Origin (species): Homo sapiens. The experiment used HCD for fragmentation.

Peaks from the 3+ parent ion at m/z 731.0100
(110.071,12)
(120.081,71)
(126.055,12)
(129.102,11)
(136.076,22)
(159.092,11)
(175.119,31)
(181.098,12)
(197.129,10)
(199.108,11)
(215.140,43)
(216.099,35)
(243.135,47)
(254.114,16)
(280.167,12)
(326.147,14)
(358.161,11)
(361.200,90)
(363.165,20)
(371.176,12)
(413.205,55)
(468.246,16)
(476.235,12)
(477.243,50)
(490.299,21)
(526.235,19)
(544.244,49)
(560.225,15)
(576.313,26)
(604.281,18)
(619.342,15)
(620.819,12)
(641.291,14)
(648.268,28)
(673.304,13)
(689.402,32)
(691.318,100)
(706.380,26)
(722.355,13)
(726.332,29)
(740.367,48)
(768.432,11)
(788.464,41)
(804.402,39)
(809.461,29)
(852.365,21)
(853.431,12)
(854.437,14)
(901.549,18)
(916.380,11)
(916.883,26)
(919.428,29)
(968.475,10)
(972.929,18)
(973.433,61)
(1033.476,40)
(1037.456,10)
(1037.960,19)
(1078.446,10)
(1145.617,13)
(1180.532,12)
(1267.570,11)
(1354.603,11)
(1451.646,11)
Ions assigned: 691.318 is y5+; 361.200 is y2+; 120.081 is imm F; 413.205 is b4+; 544.244 is b5+; 740.367 is b7+; 1033.476 is y8+; 804.402 is y6+; 216.099 is int. SQ; 175.119 is y1+; 726.332 is y12++; 919.428 is y7+; 648.268 is int. PSSFND; 526.235 is b5-H2O+; 604.281 is y4+; 468.246 is int. PVPSS; 641.291 is b6+; 722.355 is b7-H2O+; 673.304 is y5-H2O+; 1180.532 is y9+; 280.167 is b3-H2O+; 181.098 is b2-H2O+; 1267.570 is y10+; 1451.646 is y12+; 199.108 is b2+; 1354.603 is y11+; 159.092 is imm W; 197.129 is int. PV
Proposed peptides:
* PTVDMPVPSSFNDISQDWR (prob. 0.99)
Monoisotopic mass: 2190.0052 Da | Share of listed intensity explained: 53% | Bonds covered: 15 of 18 | Protein: Beta-glucuronidase (GUSB, P08236) | Species: Homo sapiens